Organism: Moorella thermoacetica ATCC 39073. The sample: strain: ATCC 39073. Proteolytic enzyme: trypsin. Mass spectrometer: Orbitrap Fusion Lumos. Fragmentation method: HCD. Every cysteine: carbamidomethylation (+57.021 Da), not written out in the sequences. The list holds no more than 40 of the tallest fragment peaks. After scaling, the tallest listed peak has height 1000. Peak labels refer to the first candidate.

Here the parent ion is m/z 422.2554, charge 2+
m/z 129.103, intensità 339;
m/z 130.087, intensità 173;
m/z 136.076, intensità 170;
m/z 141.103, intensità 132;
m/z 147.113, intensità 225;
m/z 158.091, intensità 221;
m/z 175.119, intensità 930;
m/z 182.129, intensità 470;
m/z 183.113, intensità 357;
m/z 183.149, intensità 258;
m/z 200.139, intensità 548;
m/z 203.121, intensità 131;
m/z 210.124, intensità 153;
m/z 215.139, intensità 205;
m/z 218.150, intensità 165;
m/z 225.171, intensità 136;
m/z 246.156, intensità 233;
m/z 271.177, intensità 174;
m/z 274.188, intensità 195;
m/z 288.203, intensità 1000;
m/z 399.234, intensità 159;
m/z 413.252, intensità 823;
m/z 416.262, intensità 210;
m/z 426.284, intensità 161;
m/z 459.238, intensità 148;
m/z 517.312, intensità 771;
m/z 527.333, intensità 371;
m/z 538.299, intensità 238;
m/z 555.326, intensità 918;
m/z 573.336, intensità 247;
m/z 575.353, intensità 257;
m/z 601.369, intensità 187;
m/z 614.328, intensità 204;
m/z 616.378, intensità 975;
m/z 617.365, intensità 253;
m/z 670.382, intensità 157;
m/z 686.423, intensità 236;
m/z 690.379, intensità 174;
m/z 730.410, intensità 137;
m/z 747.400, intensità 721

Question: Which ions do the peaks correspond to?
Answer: 158.091 -> y1-17, 175.119 -> y1, 200.139 -> a2, 210.124 -> b2-18, 271.177 -> y2-17, 288.203 -> y2, 399.234 -> y3-17, 413.252 -> parent-18^2, 416.262 -> y3, 517.312 -> y4, 538.299 -> b5-18, 616.378 -> y5

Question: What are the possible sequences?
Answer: QVVTQLR, very high
Looks chimeric with: RLGVEIR (2+), giving 426.284 -> b4, 555.326 -> b5, 573.336 -> y5, 686.423 -> y6